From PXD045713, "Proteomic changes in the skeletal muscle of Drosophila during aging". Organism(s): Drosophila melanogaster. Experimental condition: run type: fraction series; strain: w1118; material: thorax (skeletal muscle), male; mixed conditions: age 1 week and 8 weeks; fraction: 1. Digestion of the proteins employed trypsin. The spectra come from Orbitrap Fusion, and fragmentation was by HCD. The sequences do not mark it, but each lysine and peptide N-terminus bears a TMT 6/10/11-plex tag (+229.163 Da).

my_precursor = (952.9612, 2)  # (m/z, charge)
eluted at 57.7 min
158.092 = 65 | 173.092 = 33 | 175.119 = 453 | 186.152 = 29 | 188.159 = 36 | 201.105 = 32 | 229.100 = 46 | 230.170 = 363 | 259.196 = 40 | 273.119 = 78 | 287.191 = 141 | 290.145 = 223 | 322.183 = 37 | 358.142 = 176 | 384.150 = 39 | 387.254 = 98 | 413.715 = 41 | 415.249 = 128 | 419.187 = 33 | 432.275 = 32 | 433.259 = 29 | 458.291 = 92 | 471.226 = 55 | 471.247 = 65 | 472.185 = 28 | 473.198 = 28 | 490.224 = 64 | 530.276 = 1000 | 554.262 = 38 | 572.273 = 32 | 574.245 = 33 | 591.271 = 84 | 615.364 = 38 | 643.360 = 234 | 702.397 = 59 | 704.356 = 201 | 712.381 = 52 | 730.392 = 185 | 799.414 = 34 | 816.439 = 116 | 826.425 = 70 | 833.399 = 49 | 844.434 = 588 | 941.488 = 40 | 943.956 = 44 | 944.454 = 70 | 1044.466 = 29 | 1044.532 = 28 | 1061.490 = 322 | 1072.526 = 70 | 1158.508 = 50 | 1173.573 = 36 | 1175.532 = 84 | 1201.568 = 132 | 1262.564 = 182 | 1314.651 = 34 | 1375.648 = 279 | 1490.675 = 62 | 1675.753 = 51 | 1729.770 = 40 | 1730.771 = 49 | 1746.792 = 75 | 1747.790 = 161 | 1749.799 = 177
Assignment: GQDISNPMELTAEDR [99%]
Formula: C75[13C]4H130N21[15N]O30S | Monoisotopic mass: 1903.9148 Da | Share of listed intensity explained: 86% | Cleavages seen: 14 of 14 | Protein match: FAD synthase (Flad1, Q9VYI5) | Residues: 79-93 | Species: Drosophila melanogaster | Precursor neutral mass: 1903.908 Da | Order not fixed by the main ion series: none
Explained peaks: b3 = 530.276, b6 = 844.434, y1 = 175.119, intact tag = 230.170, y9 = 1061.490, y12 = 1375.648, b4 = 643.360, y2 = 290.145, y6 = 704.356, b5 = 730.392, y11 = 1262.564, internal PME = 358.142, b1 = 287.191, b9 = 1201.568, b2 = 415.249, a6 = 816.439, a2 = 387.254, y5 = 591.271, y10 = 1175.532, y2-17 = 273.119, b6-18 = 826.425, p-17(2+) = 944.454, b8 = 1072.526, y1-17 = 158.092, y4 = 490.224, y13 = 1490.675, a5 = 702.397, internal PMEL = 471.226, b5-18 = 712.381, y10-17 = 1158.508, y7 = 833.399, internal PM = 229.100, p-18(2+) = 943.956, b7 = 941.488, a1 = 259.196, a4 = 615.364, a9 = 1173.573, b10 = 1314.651, internal TA = 173.092, y3 = 419.187, y5-17 = 574.245, internal PM-28 = 201.105, internal PMELT = 572.273, y9-17 = 1044.466, a8 = 1044.532, y4-17 = 473.198, internal NPME = 472.185